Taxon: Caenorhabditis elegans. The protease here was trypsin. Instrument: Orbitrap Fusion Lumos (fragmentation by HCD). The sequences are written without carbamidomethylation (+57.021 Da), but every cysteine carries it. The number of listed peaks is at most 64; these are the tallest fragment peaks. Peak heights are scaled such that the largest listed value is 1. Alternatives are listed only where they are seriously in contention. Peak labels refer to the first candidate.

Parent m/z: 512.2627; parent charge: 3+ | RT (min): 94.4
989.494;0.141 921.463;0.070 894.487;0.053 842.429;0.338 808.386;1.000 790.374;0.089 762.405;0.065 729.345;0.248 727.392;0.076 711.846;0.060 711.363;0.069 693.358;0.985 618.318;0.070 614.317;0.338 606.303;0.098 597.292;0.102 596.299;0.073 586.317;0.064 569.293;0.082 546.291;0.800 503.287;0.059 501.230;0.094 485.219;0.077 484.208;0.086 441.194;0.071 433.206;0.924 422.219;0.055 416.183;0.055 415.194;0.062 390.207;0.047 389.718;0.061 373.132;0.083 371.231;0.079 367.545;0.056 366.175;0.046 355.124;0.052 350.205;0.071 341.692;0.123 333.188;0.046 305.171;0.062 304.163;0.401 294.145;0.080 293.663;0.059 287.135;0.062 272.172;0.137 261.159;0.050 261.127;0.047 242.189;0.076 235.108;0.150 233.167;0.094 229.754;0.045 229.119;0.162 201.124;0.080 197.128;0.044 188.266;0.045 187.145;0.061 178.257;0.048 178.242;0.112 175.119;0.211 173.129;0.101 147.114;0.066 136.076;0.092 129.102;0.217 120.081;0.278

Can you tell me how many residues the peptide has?
It contains 12 residues.

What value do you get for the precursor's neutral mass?
The value is 1533.766 Da, the product of (m/z − 1.00728) and 3.

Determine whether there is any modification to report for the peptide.
No.

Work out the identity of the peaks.
| m/z | ion |
|---|---|
| 120.081 | F immonium |
| 175.119 | y1 |
| 201.124 | internal ID-CO |
| 229.119 | internal ID |
| 233.167 | internal FL-CO |
| 242.189 | b2 |
| 261.159 | internal FL |
| 287.135 | y2-NH3 |
| 304.163 | y2 |
| 371.231 | b3 |
| 390.207 | internal FLE |
| 415.194 | y3-H2O |
| 416.183 | y3-NH3 |
| 433.206 | y3 |
| 501.230 | internal KEDQ |
| 546.291 | y4 |
| 596.299 | b5-H2O |
| 597.292 | b5-NH3 |
| 614.317 | b5 |
| 693.358 | y5 |
| 727.392 | b6 |
| 790.374 | y6-H2O |
| 808.386 | y6 |
| 842.429 | b7 |
| 921.463 | y7 |
| 989.494 | b8 |

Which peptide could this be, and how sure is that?
IKEDQIDFLEER 0.98

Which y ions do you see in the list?
y1, y2, y3, y4, y5, y6 and y7.